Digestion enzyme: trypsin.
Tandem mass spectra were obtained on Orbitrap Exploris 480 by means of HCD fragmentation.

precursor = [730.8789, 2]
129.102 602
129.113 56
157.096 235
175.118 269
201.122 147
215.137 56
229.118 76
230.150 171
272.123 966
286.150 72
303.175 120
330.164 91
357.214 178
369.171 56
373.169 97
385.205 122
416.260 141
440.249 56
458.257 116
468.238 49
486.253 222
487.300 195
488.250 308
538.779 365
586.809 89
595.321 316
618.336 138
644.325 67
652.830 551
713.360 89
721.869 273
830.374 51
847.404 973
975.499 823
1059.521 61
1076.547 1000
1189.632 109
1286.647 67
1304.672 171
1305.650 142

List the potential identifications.
GVDLTKDNMALQR
How sure: confident
Runners-up: none close

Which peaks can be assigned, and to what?
y1 = 175.118, y2 = 303.175, y3 = 416.260, y4 = 487.300, y5 = 618.336, y7 = 847.404, y8 = 975.499, y8(2+) = 488.250, y9 = 1076.547, y9(2+) = 538.779, y10 = 1189.632, y10(2+) = 595.321, y11(2+) = 652.830, b2 = 157.096, b3 = 272.123, b4 = 385.205, b5 = 486.253, b12 = 1286.647, y2-NH3 = 286.150, y7-NH3 = 830.374, y9-NH3 = 1059.521, y10-NH3(2+) = 586.809, y11-NH3(2+) = 644.325, b5-H2O = 468.238, a2 = 129.102, a4 = 357.214, a5 = 458.257, p-H2O(2+) = 721.869, int(DL-CO) = 201.122, int(LT) = 215.137, int(DL) = 229.118, int(TK) = 230.150, int(DLT) = 330.164, Imm-R = 129.113

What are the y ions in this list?
y1, y2, y3, y4, y5, y7, y8, y9, y10 and y11.